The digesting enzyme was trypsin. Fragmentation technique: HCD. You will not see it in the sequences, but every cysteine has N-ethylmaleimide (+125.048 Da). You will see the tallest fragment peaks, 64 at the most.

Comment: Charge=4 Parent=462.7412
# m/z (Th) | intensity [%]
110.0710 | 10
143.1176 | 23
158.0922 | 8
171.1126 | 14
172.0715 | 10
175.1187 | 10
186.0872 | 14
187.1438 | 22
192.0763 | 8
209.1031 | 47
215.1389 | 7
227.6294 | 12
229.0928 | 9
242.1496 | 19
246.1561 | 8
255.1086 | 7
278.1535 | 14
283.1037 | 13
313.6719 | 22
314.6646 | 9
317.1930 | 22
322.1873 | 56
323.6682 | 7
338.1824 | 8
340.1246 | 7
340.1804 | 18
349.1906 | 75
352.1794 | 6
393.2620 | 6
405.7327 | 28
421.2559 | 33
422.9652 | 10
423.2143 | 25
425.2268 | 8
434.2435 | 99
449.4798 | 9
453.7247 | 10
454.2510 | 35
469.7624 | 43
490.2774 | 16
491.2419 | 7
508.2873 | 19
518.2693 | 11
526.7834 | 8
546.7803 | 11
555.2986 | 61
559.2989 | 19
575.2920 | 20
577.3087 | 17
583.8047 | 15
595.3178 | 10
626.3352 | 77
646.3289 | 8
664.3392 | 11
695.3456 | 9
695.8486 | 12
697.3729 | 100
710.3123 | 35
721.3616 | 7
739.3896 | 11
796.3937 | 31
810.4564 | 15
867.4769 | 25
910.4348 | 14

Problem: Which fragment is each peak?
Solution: 175.1187 y1 +R; 246.1561 y2 +A; 317.1930 y3 +A; 454.2510 y4 +H; 227.6294 y4^2; 555.2986 y5 +T; 278.1535 y5^2; 626.3352 y6 +A; 313.6719 y6^2; 697.3729 y7 +A; 349.1906 y7^2; 810.4564 y8 +L; 405.7327 y8^2; 867.4769 y9 +G; 434.2435 y9^2; 469.7624 y10^2 +A; 526.7834 y11^2 +N; 583.8047 y13^2 +GG; 209.1031 b2 +AH; 322.1873 b3 +L; 421.2559 b4 +V; 508.2873 b5 +S; 595.3178 b6 +S; 796.3937 b9 +SGG; 910.4348 b10 +N; 491.2419 b11^2 +A; 158.0922 y1-NH3; 518.2693 y11-NH3^2; 546.7803 y12-NH3^2; 575.2920 y13-NH3^2; 490.2774 b5-H2O; 577.3087 b6-H2O; 664.3392 b7-H2O; 721.3616 b8-H2O; 393.2620 a4; 143.1176 int GL-CO; 171.1126 int GL; 172.0715 int GN; 186.0872 int NA; 229.0928 int GGN; 242.1496 int AGL; 110.0710 imm H

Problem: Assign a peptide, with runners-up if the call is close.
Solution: AHLVSSSGGNAGLAATHAAR - 0.99

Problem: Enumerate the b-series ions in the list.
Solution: b2, b3, b4, b5, b6, b9, b10 and b11.

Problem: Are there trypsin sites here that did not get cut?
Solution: Missed cleavages: none.

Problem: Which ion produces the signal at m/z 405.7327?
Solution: Peak m/z 405.7327 -> y8^2: the last 8 residues (LAATHAAR), charge 2+.

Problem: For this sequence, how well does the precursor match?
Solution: Computed m/z 462.7422, giving -2.2 ppm error.